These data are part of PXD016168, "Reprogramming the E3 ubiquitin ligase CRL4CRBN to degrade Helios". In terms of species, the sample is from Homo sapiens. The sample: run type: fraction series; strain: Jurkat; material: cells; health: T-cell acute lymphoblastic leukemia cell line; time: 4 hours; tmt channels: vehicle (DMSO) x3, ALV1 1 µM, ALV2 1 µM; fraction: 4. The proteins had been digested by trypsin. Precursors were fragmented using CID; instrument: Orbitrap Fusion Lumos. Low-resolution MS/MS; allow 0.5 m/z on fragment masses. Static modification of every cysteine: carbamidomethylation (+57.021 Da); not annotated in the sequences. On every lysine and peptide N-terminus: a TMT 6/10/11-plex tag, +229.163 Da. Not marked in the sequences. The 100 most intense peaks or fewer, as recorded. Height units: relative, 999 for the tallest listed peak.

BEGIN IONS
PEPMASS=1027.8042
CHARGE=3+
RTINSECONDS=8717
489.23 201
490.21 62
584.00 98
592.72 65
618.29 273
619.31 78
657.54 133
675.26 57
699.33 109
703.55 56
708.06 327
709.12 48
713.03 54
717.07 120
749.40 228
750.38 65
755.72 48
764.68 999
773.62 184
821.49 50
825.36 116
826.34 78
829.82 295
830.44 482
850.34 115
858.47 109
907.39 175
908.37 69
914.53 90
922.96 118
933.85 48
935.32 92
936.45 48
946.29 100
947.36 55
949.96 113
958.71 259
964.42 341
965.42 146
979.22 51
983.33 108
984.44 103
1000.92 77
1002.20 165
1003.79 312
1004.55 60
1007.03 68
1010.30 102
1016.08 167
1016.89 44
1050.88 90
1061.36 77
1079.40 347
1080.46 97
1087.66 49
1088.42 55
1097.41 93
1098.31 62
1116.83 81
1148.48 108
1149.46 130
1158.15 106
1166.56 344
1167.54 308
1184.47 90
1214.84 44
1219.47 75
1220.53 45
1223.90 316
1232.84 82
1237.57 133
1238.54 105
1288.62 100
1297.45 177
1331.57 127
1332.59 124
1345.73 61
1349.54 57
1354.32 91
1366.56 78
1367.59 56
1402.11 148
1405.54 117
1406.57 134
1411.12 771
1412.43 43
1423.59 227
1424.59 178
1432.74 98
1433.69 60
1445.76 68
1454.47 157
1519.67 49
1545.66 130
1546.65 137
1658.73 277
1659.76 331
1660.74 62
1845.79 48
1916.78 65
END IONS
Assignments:
y4+: 489.23
y5+ +E: 618.29
y6+ +M: 749.40
y7+ +T: 850.34
y8+ +G: 907.39
y9+ +G: 964.42
y10+ +D: 1079.40
y11+ +S: 1166.56
y12+ +A: 1237.57
y13+ +E: 1366.56
y14+ +G: 1423.59
b7+: 983.33
b8+ +N: 1097.41
b9+ +S: 1184.47
b10+ +F: 1331.57
b11+ +T: 1432.74
b12+ +L: 1545.66
b13+ +I: 1658.73
b13++: 829.82
b14++ +G: 858.47
b15++ +E: 922.96
b16++ +A: 958.71
b17++ +S: 1002.20
b20++ +DGG: 1116.83
b22++ +TM: 1232.84
b23++ +E: 1297.45
b24++ +N: 1354.32
b25++ +L: 1411.12
b26++ +S: 1454.47
y10-H2O+: 1061.36
y11-H2O+: 1148.48
y11-NH3+: 1149.46
y12-H2O+: 1219.47
y13-NH3+: 1349.54
y14-H2O+: 1405.54
y14-NH3+: 1406.57
y15-NH3+: 1519.67
b21-H2O++: 1158.15
b5+ or y16++: 825.36
y6+ M+1: 750.38
y8+ M+1: 908.37
b8+ M+1: 1098.31
y11+ M+1: 1167.54
y12+ M+1: 1238.54
b10+ M+1: 1332.59
y13+ M+1: 1367.59
y14+ M+1: 1424.59
b11+ M+1: 1433.69
b12+ M+1: 1546.65
b13+ M+1: 1659.76
First choice: MM(+15.99)STESANSFTLIGEASDGGTMENLSR
Chance of being right: 0.75
Also possible: M(+15.99)MSTESANSFTLIGEASDGGTMENLSR (0.20)
Source protein: Beclin-1 (BECN1, Q14457)
Residues: 88-114
Measured neutral mass: 3080.391 Da